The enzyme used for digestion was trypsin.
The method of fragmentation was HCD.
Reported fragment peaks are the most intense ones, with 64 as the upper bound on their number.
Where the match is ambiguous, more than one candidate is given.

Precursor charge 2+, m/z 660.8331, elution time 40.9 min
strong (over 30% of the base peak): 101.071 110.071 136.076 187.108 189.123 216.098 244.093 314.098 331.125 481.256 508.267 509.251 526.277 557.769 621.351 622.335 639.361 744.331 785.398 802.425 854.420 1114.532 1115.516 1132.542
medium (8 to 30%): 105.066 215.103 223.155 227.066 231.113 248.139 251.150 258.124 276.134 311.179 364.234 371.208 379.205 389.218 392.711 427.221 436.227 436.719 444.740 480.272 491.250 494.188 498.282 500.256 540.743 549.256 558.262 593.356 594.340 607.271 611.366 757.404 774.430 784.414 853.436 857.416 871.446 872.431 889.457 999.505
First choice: QFLHIYSQDVA, probability 0.99
Chemical formula: C61H89N15O18
Bonds covered: 7 of 10
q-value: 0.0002
Residues whose order the peaks leave open: Q1-F2, Q8-D9, V10-A11
Ions assigned:
  101.071 a1
  110.071 H immonium
  136.076 Y immonium
  187.108 internal-DV-CO
  189.123 y2
  215.103 internal-DV
  216.098 internal-SQ
  223.155 internal-LH-CO
  244.093 internal-QD
  248.139 a2
  251.150 internal-LH
  258.124 b2-H2O
  276.134 b2
  311.179 b5-H2O++
  331.125 internal-SQD
  364.234 internal-LHI
  371.208 b3-H2O
  389.218 b3
  392.711 b6-H2O++
  436.227 b7-H2O++
  436.719 b7-NH3++
  494.188 internal-YSQD
  498.282 a4
  500.256 b8-H2O++
  508.267 b4-H2O
  509.251 b4-NH3
  526.277 b4
  557.769 b9-H2O++
  558.262 b9-NH3++
  611.366 a5
  621.351 b5-H2O
  622.335 b5-NH3
  639.361 b5
  774.430 a6
  784.414 b6-H2O
  785.398 b6-NH3
  802.425 b6
  871.446 b7-H2O
  872.431 b7-NH3
  889.457 b7
  999.505 b8-H2O
  1114.532 b9-H2O
  1115.516 b9-NH3
  1132.542 b9